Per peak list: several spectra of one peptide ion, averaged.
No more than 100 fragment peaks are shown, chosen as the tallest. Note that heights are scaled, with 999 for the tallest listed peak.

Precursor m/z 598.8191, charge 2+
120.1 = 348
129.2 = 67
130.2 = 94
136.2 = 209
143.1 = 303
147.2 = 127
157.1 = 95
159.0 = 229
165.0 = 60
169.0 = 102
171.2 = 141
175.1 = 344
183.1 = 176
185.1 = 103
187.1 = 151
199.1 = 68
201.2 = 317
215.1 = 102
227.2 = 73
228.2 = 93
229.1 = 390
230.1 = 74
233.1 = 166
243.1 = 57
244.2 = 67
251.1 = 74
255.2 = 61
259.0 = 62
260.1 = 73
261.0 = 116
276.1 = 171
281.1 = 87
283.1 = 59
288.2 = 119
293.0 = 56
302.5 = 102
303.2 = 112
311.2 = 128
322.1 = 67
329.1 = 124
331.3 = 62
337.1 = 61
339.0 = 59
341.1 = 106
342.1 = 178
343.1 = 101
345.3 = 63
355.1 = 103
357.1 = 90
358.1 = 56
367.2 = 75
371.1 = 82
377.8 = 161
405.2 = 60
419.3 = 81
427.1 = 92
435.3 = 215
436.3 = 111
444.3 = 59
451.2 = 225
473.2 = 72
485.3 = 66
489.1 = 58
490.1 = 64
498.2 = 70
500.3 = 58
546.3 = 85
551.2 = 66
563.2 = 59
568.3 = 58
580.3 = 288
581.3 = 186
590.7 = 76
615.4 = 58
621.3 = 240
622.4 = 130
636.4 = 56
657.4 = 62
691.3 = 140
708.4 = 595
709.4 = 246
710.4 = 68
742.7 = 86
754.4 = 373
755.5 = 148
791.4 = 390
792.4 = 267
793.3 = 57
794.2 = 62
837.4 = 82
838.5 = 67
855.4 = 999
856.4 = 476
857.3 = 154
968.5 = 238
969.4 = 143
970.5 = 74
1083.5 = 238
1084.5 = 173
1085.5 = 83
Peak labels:
- 175.1: y1
- 288.2: y2
- 451.2: y3
- 580.3: y4
- 708.4: y5
- 855.4: y6
- 968.5: y7
- 1083.5: y8
- 229.1: b2
- 342.1: b3
- 489.1: b4
- 157.1: y1-H2O
- 563.2: y4-NH3
- 837.4: y6-H2O
- 201.2: a2
- 120.1: imm F
- 136.2: imm Y
- 709.4: y5 M+1
- 856.4: y6 M+1
- 969.4: y7 M+1
- 1084.5: y8 M+1
Call: LDIFQEYIR
Match confidence: 99%
Not ruled out: none in contention
PTMs: none | Theoretical neutral mass: 1195.6237 Da | Bonds covered: 8 of 8

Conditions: The sample was sourced from Zea mays. Fragmentation | HCD. The fragment scans are low resolution (about ±0.5 m/z).